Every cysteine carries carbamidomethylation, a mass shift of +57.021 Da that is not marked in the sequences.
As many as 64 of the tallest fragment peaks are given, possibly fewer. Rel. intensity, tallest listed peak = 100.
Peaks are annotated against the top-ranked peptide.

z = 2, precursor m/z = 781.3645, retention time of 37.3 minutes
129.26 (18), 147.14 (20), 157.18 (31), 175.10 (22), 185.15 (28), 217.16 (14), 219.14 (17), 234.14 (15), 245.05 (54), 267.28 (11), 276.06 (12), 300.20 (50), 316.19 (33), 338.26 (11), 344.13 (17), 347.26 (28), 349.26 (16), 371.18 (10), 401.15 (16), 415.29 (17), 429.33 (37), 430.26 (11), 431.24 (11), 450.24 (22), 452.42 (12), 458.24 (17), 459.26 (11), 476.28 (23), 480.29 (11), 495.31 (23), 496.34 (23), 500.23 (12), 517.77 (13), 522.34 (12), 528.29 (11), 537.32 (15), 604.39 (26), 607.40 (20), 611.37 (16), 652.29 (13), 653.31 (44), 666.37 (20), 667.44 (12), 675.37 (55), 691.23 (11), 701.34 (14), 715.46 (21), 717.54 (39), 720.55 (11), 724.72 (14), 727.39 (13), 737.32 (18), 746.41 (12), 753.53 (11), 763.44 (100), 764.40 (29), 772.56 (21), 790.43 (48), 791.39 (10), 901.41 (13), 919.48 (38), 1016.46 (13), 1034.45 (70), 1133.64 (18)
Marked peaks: y(1)+ +K (147.14), y(2)+ +E (276.06), y(3)+ +A (347.26), y(4)+ +E (476.28), y(5)+ +K (604.39), y(6)+ +A (675.37), y(7)+ +S(+27.99) (790.43), y(8)+ +E (919.48), y(9)+ +D (1034.45), y(9)++ (517.77), y(10)+ +V (1133.64), b(2)+ +LA (185.15), b(3)+ +D (300.20), b(4)+ +E (429.33), b(5)+ +V (528.29), y(4)-H2O+ (458.24), y(9)-H2O+ (1016.46), a(2)+ (157.18), a(4)+ (401.15), a(5)+ (500.23), p-H2O++ (772.56), b(4)+ isotope (430.26), y(7)+ isotope (791.39)
Sequence: LADEVDES(+27.99)AKEAEK (confidence 85%)
Precursor mass error: -0.7 ppm
Matched intensity: 42%
Cleavages seen: 12 of 13
Measured neutral mass: 1560.714 Da

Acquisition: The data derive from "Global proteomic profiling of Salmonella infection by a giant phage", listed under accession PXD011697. Sample details: organism: Salmonella enterica serovar Typhimurium; material: cells; medium: M9CA medium with glucose. The peptides result from digestion with trypsin. Mass spectrometer: Orbitrap Fusion Lumos. Fragment masses are of low resolution, good to about 0.5 m/z.